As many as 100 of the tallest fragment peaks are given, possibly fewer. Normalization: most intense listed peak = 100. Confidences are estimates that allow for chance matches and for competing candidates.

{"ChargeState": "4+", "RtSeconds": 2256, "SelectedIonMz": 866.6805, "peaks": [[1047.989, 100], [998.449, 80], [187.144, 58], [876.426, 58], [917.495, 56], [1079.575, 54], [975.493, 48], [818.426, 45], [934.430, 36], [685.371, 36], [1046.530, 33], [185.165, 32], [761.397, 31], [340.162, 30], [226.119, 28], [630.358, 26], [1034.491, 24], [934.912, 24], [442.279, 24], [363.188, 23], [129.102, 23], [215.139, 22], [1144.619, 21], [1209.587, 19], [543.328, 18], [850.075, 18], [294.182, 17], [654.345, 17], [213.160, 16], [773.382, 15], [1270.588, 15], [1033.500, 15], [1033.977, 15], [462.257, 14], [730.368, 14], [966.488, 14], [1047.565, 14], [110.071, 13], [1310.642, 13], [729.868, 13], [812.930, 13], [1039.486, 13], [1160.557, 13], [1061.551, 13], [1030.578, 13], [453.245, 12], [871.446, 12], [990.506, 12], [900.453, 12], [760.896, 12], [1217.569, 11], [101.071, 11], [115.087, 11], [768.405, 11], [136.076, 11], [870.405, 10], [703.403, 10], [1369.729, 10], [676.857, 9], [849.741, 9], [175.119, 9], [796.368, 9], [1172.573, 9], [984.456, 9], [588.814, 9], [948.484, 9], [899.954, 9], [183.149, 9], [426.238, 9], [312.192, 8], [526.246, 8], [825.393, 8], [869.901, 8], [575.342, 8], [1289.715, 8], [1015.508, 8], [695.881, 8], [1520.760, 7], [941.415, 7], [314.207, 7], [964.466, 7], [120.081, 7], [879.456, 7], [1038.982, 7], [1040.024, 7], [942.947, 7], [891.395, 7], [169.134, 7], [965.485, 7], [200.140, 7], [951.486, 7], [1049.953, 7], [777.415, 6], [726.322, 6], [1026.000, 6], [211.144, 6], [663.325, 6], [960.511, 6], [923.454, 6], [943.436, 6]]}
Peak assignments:
363.188  y3
462.257  y4
575.342  y5
703.403  y6
818.426  y7
917.495  y8
1030.578  y9
1144.619  y10
1369.729  y12
685.371  y12(2+)
215.139  b2
923.454  b9
1270.588  b12
796.368  b15(2+)
869.901  b16(2+)
934.430  b17(2+)
998.449  b18(2+)
1047.989  b19(2+)
1160.557  b21(2+)
1217.569  b22(2+)
849.741  b23(3+)
1034.491  b28(3+)
129.102  y1-18
900.453  y8-17
676.857  y12-17(2+)
1040.024  y18-18(2+)
1038.982  b19-18(2+)
1039.486  b19-17(2+)
187.144  a2
185.165  internal-LV-28
213.160  internal-LV
226.119  internal-PQ
340.162  internal-PQN
453.245  internal-QVPQ
726.322  internal-PSHFEQ
101.071  Imm-Q
110.071  Imm-H
120.081  Imm-F
136.076  Imm-Y
850.075  b23(3+) isotope
870.405  b16(2+) isotope
Sequences that fit:
  TLSSGRASYSMEPSHFEQVPQNLVDQIVSEK [almost certain]
Theoretical neutral mass: 3462.6725 Da
Error: +5.9 ppm
Explained intensity: 53%
Neutral mass: 3462.693 Da
Likely interfering peptide: KPGEEIPAGSLPLTYAVDMSTPVAR (3+), giving y1 175.119, y4 442.279, y5 543.328, y6 630.358, b6 654.345, y7 761.397, y8 876.426, b9 879.456, b10 966.488, y9 975.493, y10 1046.530, b11 1079.575, b13 1289.715, y12 1310.642

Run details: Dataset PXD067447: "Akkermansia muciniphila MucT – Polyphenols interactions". Sample source (organism): Akkermansia muciniphila ATCC BAA-835. Sample details: strain: MucT (ATCC BAA-835); material: cells; medium: basal medium; treatment: vehicle control; time: 12 h. The sample was digested using trypsin. Instrument: Orbitrap Exploris 480; fragmentation: HCD.